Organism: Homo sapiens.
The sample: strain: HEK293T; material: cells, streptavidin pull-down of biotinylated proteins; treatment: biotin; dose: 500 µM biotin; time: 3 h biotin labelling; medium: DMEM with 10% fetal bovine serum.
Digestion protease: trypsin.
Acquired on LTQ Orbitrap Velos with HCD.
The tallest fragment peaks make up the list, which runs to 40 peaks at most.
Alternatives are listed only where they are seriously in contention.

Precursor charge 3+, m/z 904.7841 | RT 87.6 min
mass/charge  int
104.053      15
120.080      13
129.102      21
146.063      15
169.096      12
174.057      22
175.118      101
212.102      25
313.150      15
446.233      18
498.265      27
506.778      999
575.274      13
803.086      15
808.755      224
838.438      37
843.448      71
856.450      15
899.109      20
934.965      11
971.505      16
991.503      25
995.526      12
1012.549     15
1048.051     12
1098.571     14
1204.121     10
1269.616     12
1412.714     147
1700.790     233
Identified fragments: imm M = 104.053, a1 = 146.063, internal-PA = 169.096, b1 = 174.057, y1 = 175.118, internal-PN = 212.102, internal-PNT = 313.150, y4 = 446.233, y9-17^2 = 498.265, y9^2 = 506.778, y5 = 575.274, y22^3 = 808.755, p-17^3 = 899.109, y9-17 = 995.526, y9 = 1012.549, y19-17^2 = 1048.051, y20-17^2 = 1098.571, y22-17^2 = 1204.121, b23^2 = 1269.616, b15 = 1700.790
Plausible peptides:
- (+42.01)-MDPNTIIEALRGTMDPALREAAER [90%]
Modifications: acetylation on the N-terminus | Formula: C113H190N34O39S2 | Theoretical neutral mass: 2711.3371 Da | Precursor mass error: -2.4 ppm | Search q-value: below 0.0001 | Species: Homo sapiens | Observed mass: 2711.330 Da